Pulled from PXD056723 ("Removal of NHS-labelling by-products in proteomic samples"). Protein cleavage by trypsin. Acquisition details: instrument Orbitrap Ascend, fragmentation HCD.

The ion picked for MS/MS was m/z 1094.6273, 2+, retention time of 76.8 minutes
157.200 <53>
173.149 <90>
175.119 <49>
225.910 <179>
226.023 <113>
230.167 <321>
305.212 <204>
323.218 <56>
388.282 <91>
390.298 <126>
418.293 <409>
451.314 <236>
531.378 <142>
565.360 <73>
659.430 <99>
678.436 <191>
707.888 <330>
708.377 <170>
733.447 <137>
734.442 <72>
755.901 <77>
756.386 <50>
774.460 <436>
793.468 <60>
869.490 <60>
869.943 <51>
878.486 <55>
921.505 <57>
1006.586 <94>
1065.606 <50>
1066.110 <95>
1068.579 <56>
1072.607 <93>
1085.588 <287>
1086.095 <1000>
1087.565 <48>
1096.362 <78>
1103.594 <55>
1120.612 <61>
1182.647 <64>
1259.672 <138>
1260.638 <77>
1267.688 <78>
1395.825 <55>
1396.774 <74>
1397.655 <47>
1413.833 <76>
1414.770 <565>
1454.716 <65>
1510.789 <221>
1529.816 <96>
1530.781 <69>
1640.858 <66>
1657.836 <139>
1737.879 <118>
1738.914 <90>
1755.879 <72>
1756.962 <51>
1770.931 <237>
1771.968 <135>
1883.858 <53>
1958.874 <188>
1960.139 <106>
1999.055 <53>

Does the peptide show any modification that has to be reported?
Yes. The peptide carries the following: a TMTpro tag on the N-terminus and a TMTpro tag on K13.

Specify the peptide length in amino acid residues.
13 residues long.

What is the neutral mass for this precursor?
With 1.00728 as the proton mass, (m/z − 1.00728) × 2 = 2187.240 Da.

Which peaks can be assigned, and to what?
451.314: y1, 565.360: y2, 678.436: y3, 793.468: y4, 1006.586: y6, 1120.612: y7, 1267.688: y8, 1414.770: y9, 707.888: y9²⁺, 1529.816: y10, 1657.836: y11, 1770.931: y12, 418.293: b1, 531.378: b2, 659.430: b3, 774.460: b4, 1068.579: b6, 1182.647: b7, 1510.789: b10, 755.901: b10²⁺, 1737.879: b12, 1103.594: y7-NH3, 1396.774: y9-H2O, 756.386: y10-H2O²⁺, 1640.858: y11-NH3, 390.298: a1, 1085.588: parent-H2O²⁺, 1086.095: parent-NH3²⁺, 305.212: whole tag

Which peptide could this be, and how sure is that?
(+304.21)-LLQDFFNGRDLNK(+304.21)
Est. probability: 90%

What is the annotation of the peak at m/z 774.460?
The m/z 774.460 peak is b4, meaning the first 4 residues (LLQD), charge 1+.

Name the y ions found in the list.
y1, y2, y3, y4, y6, y7, y8, y9, y10, y11 and y12.

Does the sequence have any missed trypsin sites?
The enzyme failed to cut after R9, giving a count of 1.

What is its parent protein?
Heat shock 70 kDa protein 1A (HSPA1A, P0DMV8, Homo sapiens), residues 349 to 361 (other genes whose proteins hold it: 3).